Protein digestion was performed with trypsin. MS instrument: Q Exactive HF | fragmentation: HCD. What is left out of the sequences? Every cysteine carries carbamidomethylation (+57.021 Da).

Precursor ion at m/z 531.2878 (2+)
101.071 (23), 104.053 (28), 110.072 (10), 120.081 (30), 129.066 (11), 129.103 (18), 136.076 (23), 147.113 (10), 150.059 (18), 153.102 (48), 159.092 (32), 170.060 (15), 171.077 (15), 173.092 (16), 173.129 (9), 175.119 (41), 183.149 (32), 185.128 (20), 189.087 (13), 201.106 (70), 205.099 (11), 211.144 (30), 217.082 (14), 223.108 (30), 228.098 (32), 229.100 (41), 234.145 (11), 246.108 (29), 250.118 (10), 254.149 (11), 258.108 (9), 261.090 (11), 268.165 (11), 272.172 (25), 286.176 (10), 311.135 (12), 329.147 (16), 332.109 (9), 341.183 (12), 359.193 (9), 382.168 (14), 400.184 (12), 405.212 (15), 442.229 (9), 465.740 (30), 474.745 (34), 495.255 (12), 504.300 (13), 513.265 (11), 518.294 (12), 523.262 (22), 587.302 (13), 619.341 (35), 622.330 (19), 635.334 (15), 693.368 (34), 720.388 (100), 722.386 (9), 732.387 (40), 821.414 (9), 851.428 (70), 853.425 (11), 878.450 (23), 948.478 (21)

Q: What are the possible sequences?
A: LPMTTITER
Conf.: 99%

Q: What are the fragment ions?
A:
ion	m/z
y1	175.119
y3	405.212
y4	518.294
y5	619.341
y6	720.388
y7	851.428
y8	948.478
y8^2	474.745
b2	211.144
y8-H2O^2	465.740
a2	183.149
imm. M	104.053